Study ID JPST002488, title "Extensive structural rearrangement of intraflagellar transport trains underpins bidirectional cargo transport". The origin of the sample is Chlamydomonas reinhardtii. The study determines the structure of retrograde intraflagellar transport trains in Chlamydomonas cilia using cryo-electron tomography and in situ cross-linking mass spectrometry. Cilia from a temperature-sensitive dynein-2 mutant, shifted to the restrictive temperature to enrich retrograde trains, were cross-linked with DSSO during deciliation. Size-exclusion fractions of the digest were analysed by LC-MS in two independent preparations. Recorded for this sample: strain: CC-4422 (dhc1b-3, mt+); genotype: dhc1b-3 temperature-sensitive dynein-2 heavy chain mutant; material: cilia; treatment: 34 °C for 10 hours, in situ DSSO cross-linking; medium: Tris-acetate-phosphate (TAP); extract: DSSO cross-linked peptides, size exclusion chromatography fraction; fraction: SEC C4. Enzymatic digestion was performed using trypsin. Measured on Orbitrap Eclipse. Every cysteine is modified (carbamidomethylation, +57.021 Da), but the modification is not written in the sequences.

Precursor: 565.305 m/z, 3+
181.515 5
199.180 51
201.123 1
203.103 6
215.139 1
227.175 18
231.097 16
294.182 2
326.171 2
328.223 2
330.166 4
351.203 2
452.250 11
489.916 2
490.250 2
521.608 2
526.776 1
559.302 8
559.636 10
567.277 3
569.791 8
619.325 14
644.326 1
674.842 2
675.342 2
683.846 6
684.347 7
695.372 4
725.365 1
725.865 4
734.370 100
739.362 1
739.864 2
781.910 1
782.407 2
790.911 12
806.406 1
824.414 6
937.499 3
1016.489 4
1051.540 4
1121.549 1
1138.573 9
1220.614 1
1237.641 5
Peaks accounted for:
- 199.180: a2
- 203.103: internal-TE-CO
- 215.139: internal-IT
- 227.175: b2
- 231.097: internal-TE
- 294.182: y2
- 328.223: b3
- 330.166: internal-TEV
- 351.203: y3
- 452.250: y4
- 489.916: y13³⁺
- 490.250: y13³⁺ isotope
- 559.302: precursor-H2O³⁺
- 559.636: precursor-H2O³⁺ isotope
- 567.277: y5
- 569.791: y10²⁺
- 619.325: y11²⁺
- 674.842: y12-H2O²⁺
- 675.342: y12-H2O²⁺ isotope
- 683.846: y12²⁺
- 684.347: y12²⁺ isotope
- 695.372: y6
- 725.365: y13-H2O²⁺
- 734.370: y13²⁺
- 781.910: y14-H2O²⁺
- 782.407: y14-H2O²⁺ isotope
- 790.911: y14²⁺
- 806.406: y7-H2O
- 824.414: y7
- 937.499: y8
- 1051.540: y9
- 1121.549: y10-NH3
- 1138.573: y10
- 1220.614: y11-NH3
- 1237.641: y11
Candidate peptides:
1. IITEVSNLEKDTGFK | 99%
Modifications: none
Calculated mass: 1692.8934 Da
Backbone bonds with an ion: 13 of 14
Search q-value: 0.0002
From protein: TPM domain-containing protein (CHLRE_15g636050v5, A8JDW2)
Protein positions: 110-124
Order taken from the database: F14-K15